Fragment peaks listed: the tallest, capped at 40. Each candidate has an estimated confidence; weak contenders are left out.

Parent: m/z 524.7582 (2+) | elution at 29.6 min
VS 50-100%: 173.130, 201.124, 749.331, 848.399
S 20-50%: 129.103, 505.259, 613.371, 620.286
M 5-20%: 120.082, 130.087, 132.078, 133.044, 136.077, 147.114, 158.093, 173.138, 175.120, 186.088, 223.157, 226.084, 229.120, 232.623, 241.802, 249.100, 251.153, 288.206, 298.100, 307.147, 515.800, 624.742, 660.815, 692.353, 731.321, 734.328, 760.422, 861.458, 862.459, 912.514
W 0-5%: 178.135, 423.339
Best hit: SLVEDGC(+57.02)IR (confident, 99%)
Mods: carbamidomethylation on C7 | Molecular formula: C42H73N13O16S | Explained intensity: 67% | Bonds covered: 6 of 8 | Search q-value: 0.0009 | Neutral mass: 1047.502 Da
Labelled peaks: imm C(cam) at 133.044; y1-NH3 at 158.093; a2 at 173.130; y1 at 175.120; b2 at 201.124; internal VE at 229.120; y2 at 288.206; y4 at 505.259; y5 at 620.286; y6-H2O at 731.321; y6 at 749.331; y7 at 848.399

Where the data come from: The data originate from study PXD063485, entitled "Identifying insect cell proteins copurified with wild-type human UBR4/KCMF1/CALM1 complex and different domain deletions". Species: Trichoplusia ni. Protein cleavage by trypsin. The instrument was Orbitrap Exploris 480, and the fragmentation method was HCD.